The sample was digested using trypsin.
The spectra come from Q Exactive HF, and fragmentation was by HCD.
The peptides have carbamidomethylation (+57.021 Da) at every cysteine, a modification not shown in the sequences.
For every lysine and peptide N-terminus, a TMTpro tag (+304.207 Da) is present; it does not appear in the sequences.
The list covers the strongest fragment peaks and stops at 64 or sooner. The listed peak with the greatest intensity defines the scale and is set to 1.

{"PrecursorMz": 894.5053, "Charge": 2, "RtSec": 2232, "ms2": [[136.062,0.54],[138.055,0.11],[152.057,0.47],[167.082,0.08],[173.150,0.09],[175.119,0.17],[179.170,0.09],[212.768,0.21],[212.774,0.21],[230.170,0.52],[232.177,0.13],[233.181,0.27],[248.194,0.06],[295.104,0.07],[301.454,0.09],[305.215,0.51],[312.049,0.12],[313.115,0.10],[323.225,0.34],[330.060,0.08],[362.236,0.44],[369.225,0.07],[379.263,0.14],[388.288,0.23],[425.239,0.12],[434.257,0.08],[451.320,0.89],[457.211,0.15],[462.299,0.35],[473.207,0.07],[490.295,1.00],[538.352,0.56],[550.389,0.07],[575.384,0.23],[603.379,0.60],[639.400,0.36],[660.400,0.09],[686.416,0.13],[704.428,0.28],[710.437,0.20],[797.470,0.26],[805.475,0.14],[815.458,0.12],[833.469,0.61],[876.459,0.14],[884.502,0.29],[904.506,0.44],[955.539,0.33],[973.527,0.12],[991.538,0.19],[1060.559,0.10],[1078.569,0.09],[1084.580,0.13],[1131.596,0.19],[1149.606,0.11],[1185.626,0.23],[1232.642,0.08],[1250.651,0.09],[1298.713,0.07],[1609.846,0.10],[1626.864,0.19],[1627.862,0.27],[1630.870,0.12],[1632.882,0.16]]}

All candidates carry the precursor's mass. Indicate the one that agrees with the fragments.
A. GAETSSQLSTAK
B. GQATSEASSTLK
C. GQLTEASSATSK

Result: C, GQLTEASSATSK.

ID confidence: very strong
Marked peaks: 305.215 intact tag | 362.236 b1 | 451.320 y1 | 462.299 a2 | 490.295 b2 | 538.352 y2 | 575.384 a3 | 603.379 b3 | 639.400 y3 | 686.416 b4-H2O | 704.428 b4 | 710.437 y4 | 797.470 y5 | 805.475 a5 | 815.458 b5-H2O | 833.469 b5 | 884.502 y6 | 904.506 b6 | 955.539 y7 | 973.527 b7-H2O | 991.538 b7 | 1060.559 b8-H2O | 1078.569 b8 | 1084.580 y8 | 1131.596 b9-H2O | 1149.606 b9 | 1185.626 y9 | 1232.642 b10-H2O | 1250.651 b10 | 1298.713 y10